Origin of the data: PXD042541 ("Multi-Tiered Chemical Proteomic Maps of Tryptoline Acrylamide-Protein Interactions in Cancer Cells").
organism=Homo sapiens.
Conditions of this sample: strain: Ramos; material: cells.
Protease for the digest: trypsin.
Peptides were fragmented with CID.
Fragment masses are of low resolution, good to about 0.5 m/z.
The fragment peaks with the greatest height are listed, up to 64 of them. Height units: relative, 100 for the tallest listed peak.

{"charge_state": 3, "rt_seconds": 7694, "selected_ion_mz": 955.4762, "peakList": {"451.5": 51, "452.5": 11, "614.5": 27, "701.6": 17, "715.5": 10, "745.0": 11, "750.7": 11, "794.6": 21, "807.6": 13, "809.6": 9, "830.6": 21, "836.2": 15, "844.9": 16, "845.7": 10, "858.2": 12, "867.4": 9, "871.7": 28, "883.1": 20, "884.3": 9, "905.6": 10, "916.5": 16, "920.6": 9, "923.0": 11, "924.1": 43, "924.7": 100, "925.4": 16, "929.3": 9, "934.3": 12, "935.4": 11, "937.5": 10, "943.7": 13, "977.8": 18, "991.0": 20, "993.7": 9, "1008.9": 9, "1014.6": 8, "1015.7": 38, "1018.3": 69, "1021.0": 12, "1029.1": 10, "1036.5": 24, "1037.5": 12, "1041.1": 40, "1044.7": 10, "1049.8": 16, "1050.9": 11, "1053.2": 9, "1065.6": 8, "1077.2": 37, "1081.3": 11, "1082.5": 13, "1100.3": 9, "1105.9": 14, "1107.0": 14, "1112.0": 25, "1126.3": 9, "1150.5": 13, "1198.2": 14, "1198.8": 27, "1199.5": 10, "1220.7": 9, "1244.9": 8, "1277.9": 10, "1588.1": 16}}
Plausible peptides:
1. (+304.21)-YDSM(+15.99)VQSLEDVTAQFESYK(+304.21) - very high
Monoisotopic mass: 2863.4083 Da | Mass error: -0.5 ppm | Share of listed intensity explained: 39% | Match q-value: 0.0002 | Precursor neutral mass: 2863.407 Da | Order taken from the database: D2-V5, S7-L8, E9-D10
Explained peaks: y1 = 451.5; y1 13C = 452.5; y2 = 614.5; y3 = 701.6; b10^2+ = 745.0; b11^2+ = 794.6; y4 = 830.6; b12-H2O^2+ = 836.2; b12^2+ = 844.9; b13-H2O^2+ = 871.7; b5 = 916.5; y5 = 977.8; y15-H2O^2+ = 1015.7; b15^2+ = 1018.3; b6 = 1044.7; b16^2+ = 1082.5; y6 = 1105.9; b17^2+ = 1126.3; y18^2+ = 1199.5; b8 = 1244.9; y8 = 1277.9; b11 = 1588.1